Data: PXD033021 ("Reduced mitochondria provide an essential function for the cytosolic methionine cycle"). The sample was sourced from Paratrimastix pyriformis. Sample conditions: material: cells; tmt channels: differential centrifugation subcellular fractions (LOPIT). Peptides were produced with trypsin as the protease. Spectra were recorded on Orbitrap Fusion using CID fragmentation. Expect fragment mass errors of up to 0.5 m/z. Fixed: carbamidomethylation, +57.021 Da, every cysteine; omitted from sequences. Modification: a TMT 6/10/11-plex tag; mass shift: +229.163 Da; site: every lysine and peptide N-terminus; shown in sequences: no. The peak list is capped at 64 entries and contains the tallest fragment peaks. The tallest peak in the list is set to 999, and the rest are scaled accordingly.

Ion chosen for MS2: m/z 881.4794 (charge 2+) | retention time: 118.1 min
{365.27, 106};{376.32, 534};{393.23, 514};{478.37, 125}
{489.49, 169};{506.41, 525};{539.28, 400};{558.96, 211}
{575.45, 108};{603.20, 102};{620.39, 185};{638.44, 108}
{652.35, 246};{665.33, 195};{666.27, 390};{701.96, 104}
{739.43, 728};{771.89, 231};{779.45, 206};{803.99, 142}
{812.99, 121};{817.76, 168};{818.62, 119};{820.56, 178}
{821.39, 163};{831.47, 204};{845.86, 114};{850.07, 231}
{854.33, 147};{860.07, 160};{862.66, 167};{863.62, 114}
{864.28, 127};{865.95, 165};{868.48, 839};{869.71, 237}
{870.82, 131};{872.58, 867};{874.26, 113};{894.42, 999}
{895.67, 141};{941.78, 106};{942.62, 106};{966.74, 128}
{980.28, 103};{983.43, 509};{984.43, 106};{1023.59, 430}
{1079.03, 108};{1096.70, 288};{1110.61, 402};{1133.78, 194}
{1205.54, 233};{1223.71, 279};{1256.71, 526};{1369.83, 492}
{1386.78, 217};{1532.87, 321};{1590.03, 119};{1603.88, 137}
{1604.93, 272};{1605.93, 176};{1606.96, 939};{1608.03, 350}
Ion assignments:
y1 +K 376.32
y2 +Y 539.28
y3 +L 652.35
y4 +S 739.43
y5 +E 868.48
y6 +D 983.43
y7 +I 1096.70
y8 +C 1256.71
y9 +L 1369.83
b1 +Y 393.23
b2 +L 506.41
b3 +C 666.27
b4 +I 779.45
b5 +D 894.42
b6 +E 1023.59
b7 +S 1110.61
b8 +L 1223.71
b9 +Y 1386.78
b8-H2O 1205.54
a1 365.27
a2 478.37
a3 638.44
parent-H2O++ 872.58
y6 isotope 984.43
Peptide call: YLCIDESLYK
P(correct): 99%
Modifications: only the fixed ones
Chemical formula: C75[13C]8H130N14[15N]2O23S
Mass error: +1.0 ppm
Share of listed intensity explained: 58%
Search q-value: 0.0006
Measured neutral mass: 1760.944 Da
Order not shown by the fragments: none